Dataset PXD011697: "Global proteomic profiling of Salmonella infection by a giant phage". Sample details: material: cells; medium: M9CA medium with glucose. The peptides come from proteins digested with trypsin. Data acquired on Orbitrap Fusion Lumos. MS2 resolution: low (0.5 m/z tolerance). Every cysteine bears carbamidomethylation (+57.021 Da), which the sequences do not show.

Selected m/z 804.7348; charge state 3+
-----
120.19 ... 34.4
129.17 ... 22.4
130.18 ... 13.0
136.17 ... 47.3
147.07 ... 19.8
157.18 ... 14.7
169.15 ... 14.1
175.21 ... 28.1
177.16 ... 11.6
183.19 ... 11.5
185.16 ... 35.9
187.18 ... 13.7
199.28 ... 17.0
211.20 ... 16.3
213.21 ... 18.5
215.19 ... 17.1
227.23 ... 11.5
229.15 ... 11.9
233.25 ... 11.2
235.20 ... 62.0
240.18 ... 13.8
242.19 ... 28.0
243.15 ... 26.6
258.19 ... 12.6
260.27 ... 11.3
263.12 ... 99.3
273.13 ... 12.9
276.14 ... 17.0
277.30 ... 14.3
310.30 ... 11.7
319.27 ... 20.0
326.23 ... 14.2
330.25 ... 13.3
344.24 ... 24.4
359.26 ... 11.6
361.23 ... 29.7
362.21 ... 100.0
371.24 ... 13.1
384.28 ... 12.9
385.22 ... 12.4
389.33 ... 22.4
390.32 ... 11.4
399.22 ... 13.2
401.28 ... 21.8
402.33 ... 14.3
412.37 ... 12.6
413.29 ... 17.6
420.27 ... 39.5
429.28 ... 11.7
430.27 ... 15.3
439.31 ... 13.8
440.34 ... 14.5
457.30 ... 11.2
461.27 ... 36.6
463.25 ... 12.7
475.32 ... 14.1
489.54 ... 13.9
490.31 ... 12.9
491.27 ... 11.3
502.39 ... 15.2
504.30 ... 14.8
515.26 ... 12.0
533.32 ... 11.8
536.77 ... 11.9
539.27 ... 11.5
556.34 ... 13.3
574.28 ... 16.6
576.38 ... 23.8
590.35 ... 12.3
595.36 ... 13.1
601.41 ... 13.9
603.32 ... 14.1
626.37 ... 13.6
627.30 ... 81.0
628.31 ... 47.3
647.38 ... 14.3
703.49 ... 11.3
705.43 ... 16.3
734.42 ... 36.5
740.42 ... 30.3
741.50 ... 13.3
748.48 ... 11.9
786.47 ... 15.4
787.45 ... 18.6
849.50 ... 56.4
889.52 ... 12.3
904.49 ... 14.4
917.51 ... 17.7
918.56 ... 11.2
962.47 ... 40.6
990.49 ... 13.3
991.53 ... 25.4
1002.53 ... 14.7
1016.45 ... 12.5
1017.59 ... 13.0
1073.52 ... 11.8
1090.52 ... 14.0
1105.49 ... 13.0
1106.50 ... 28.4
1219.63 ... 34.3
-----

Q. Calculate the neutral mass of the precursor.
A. By the relation M = (m/z − 1.00728) × 3, M is 2411.183 Da.

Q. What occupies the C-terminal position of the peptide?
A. Lysine, i.e. K.

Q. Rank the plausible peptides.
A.
#1 DFVVLTGNAYLEQLDSNITGDK (confidence 99%)

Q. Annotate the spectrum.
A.
362.21: b3
263.12: b2
235.20: a2
849.50: y8
136.17: immonium Y
962.47: y9
420.27: y4
461.27: b4
734.42: y7
120.19: immonium F
1219.63: y11
344.24: b3-H2O
129.17: y1-H2O
319.27: y3
147.07: y1
917.51: b9
574.28: b5
647.38: y6
1090.52: y10
556.34: b5-H2O
889.52: a9
748.48: y13++
533.32: y5
1073.52: y10-NH3
918.56: b9 M+1